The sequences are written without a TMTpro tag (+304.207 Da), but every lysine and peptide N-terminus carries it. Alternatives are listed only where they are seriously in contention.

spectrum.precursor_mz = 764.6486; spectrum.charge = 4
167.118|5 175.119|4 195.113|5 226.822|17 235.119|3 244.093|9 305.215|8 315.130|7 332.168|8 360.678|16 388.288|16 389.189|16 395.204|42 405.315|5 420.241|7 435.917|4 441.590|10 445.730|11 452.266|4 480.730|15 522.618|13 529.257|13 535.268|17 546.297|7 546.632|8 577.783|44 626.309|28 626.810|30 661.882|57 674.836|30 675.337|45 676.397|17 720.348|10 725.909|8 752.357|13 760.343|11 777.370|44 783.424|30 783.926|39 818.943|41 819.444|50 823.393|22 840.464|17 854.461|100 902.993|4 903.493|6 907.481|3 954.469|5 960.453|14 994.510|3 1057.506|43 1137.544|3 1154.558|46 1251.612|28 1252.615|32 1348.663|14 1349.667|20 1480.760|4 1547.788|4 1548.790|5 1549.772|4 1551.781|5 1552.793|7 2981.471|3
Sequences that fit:
1. DDQGGLKQDAAPPPPHAIEDGYR: near certain
PTMs: only the fixed ones | Elemental formula: C121[13C]14H209N33[15N]4O43 | Mass error: -0.1 ppm | Matched intensity: 83% | Backbone bonds with an ion: 17 of 22 | Termini: one end was not made by the enzyme
Labelled peaks:
ion	m/z
y1	175.119
y3	395.204
y6	752.357
y7	823.393
y8	960.453
y8++	480.730
y9	1057.506
y9++	529.257
y10	1154.558
y10++	577.783
y11	1251.612
y11++	626.309
y12	1348.663
y12++	674.836
b1	420.241
b2	535.268
b4	720.348
b5	777.370
b7++	661.882
b8++	725.909
b9++	783.424
b10++	818.943
b11++	854.461
b12++	902.993
b5-NH3	760.343
int PP-CO	167.118
int PP	195.113
int PH	235.119
int DQ	244.093
int QDA	315.130
int KQD	676.397
tag ion	305.215
y11++ M+1	626.810
y12++ M+1	675.337
b9++ M+1	783.926
b10++ M+1	819.444
b12++ M+1	903.493
y11 M+1	1252.615
y12 M+1	1349.667

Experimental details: The protease here was trypsin. Acquired on Orbitrap Fusion Lumos.